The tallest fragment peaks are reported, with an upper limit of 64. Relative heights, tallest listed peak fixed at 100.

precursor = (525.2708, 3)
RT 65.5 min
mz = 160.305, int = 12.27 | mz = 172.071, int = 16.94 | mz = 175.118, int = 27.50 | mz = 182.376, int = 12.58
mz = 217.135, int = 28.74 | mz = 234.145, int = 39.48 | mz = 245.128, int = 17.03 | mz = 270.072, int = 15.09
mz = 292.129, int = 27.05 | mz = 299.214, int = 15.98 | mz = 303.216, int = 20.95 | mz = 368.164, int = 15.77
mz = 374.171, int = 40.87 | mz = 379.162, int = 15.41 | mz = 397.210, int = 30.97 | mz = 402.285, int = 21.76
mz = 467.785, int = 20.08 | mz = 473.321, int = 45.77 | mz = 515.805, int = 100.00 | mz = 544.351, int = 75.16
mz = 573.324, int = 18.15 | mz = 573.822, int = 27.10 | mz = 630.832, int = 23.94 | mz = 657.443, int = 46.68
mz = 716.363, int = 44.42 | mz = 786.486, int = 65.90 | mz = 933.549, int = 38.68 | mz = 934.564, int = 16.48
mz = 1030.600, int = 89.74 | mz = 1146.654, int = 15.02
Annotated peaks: 172.071: int GN | 175.118: y1 | 217.135: int PF-CO | 245.128: int PF | 303.216: y2 | 374.171: int PFE | 402.285: y3 | 473.321: y4 | 515.805: y9++ | 544.351: y5 | 573.324: y10++ | 630.832: y11++ | 657.443: y6 | 716.363: y13++ | 786.486: y7 | 933.549: y8 | 1030.600: y9
Interpretation: AAGNDDPFEIAAVKR
Assignment confidence: 99%
Could also be: none in contention
Monoisotopic mass: 1572.7896 Da; Explained intensity: 73%; Backbone bonds with an ion: 12 of 14; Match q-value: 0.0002; Species: Ramazzottius varieornatus; Measured neutral mass: 1572.791 Da; Order not fixed by the main ion series: G3-N4

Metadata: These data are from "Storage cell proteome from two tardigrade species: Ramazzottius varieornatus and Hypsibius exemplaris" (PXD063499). Species listed for the study: Ramazzottius varieornatus and Hypsibius exemplaris. Cleaved with trypsin. MS instrument: Orbitrap Exploris 480 | fragmentation: HCD.